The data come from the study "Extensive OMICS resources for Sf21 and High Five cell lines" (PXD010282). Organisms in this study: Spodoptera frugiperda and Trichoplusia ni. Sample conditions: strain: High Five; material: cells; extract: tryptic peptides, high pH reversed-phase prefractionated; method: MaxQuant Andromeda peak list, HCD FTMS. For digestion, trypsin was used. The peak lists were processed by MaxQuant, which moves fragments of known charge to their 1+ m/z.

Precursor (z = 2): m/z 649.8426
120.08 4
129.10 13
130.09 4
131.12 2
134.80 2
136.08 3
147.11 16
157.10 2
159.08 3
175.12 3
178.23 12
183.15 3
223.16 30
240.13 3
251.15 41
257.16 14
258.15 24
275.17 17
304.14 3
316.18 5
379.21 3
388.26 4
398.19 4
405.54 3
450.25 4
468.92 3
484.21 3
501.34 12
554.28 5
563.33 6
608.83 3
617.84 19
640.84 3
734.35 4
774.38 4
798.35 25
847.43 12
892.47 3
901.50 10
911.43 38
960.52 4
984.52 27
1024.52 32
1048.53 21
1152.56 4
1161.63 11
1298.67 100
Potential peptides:
1) HLM(ox)GVEDLLQK: confident, 99%
PTMs: oxidation on M3
Molecular formula: C56H95N15O18S
Calculated monoisotopic mass: 1297.6700 Da
Precursor error: +0.5 ppm
Matched intensity: 81%
Cleavages seen: 8 of 10
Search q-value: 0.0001
Neutral mass: 1297.671 Da
Order not shown by the fragments: G4-V5, E6-D7
Fragment annotation:
- y1-H2O, 129.10
- y1-NH3, 130.09
- y1, 147.11
- internal-GV, 157.10
- a2, 223.16
- b2, 251.15
- y2-H2O, 257.16
- y2-NH3, 258.15
- y2, 275.17
- y3, 388.26
- b3, 398.19
- y4, 501.34
- b5, 554.28
- precursor-CH4SO++, 617.84
- precursor-H2O++, 640.84
- b7-CH4SO, 734.35
- b7, 798.35
- b8-CH4SO, 847.43
- y8, 901.50
- b8, 911.43
- b9, 1024.52
- y9, 1048.53
- b10, 1152.56
- y10, 1161.63
- precursor, 1298.67